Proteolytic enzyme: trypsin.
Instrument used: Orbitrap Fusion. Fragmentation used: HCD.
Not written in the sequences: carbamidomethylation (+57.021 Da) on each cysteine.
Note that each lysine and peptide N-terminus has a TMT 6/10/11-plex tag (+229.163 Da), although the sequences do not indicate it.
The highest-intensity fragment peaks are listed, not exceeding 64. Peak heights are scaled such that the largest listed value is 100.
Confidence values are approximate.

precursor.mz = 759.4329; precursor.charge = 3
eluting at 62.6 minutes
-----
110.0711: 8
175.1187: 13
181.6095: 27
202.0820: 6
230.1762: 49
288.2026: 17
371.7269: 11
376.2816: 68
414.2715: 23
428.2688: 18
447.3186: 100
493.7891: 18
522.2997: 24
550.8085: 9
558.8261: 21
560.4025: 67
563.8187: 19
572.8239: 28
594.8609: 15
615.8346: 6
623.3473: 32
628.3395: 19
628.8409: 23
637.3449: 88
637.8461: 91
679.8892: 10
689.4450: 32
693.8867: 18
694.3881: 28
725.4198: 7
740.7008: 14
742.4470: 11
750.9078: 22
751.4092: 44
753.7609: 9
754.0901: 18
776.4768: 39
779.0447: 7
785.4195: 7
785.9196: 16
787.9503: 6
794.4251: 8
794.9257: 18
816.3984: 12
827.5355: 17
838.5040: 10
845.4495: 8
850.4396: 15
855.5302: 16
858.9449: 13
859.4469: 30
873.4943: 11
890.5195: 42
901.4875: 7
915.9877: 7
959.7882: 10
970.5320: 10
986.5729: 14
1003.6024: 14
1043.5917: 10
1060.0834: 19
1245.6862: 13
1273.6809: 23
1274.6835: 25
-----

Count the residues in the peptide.
The peptide has 17 residues.

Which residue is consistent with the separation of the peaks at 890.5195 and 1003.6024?
gap=113.0829; residue=leucine or isoleucine (L/I); residue mass=113.0841

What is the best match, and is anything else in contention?
RGELGIMGTELNSELAK (prob. 99%)

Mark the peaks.
202.08: int. NS
371.73: b5++
376.28: y1
428.27: b6++
447.32: y2
493.79: b7++
522.30: b8++
560.40: y3
563.82: b9-H2O++
572.82: b9++
628.34: b10-H2O++
628.84: b10-NH3++
637.34: b10++
637.85: b10++ iso1
689.45: y4
693.89: b11++
694.39: b11++ iso1
725.42: b5-NH3
742.45: b5
750.91: b12++
753.76: precursor-NH3+++
754.09: precursor-NH3+++ iso1
776.48: y5
785.42: b13-H2O++
785.92: b13-NH3++
794.43: b13++
827.54: a6
838.50: b6-NH3
850.44: b14-NH3++
855.53: b6
858.94: b14++
873.49: y6-NH3
890.52: y6
986.57: b7
1003.60: y7
1043.59: b8
1245.69: a10
1273.68: b10
1274.68: b10 iso1

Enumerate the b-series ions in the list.
b5, b6, b7, b8, b9, b10, b11, b12, b13 and b14.

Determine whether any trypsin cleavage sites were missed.
1 found, after R1.

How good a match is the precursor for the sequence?
Expected m/z 759.4277; deviation +6.9 ppm.